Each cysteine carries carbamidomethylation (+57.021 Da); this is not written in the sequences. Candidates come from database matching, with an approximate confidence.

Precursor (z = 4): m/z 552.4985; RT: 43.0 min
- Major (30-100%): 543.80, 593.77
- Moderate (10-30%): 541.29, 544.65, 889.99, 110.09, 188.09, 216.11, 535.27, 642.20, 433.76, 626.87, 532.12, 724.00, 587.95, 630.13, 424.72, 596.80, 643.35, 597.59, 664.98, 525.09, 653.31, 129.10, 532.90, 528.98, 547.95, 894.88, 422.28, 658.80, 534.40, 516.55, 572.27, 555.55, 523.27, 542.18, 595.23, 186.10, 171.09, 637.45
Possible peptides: {"NTNVNAM(ox)HQVTDSHTPCHK": 0.98}
Calculated monoisotopic mass: 2205.9644 Da | Precursor error: +0.2 ppm | Cleavages seen: 7 of 18 | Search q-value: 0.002 | Organism: Homo sapiens | Residues the ladder does not order: N1-T2, N5-A6, H8-D12, S13-T15, P16-K19
Labelled peaks: 110.09 is imm(H); 129.10 is y1-H2O+; 188.09 is a2+; 216.11 is b2+; 433.76 is y7++; 523.27 is y4-H2O+; 532.12 is y13+++; 541.29 is y4+; 542.18 is y4+ iso1; 593.77 is y15+++; 626.87 is y16+++; 642.20 is y5+ or b17+++; 664.98 is y17+++; 724.00 is y12++; 889.99 is y15++

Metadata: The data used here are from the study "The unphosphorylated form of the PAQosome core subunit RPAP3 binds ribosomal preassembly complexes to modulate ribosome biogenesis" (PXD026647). Sample species: Homo sapiens. The study asks whether phosphorylation of the PAQosome core subunit RPAP3 at Ser116, Ser119 and Ser121 controls which client proteins it binds. FLAG-tagged wild-type and phospho-null or phospho-mimetic RPAP3 mutants, RPAP3 with CK2 inhibitors (CX-4945, TBB) or DMSO, and ribosome assembly factors after siRNA silencing of PAQosome subunits were affinity-purified from HEK293T cells and analysed by mass spectrometry. Transient FLAG-tagged expression in HEK293T cells; anti-FLAG M2 magnetic bead affinity purification; ammonium hydroxide elution; reduction, alkylation, trypsin digestion; MCX or C18 ZipTip cleanup; LC-MS/MS on an Orbitrap Fusion. Recorded for this sample: strain: HEK293T; material: cells; extract: anti-FLAG affinity purification. The digestion used trypsin. Note that the instrument was Orbitrap Fusion. The fragment scans are low resolution (about ±0.5 m/z).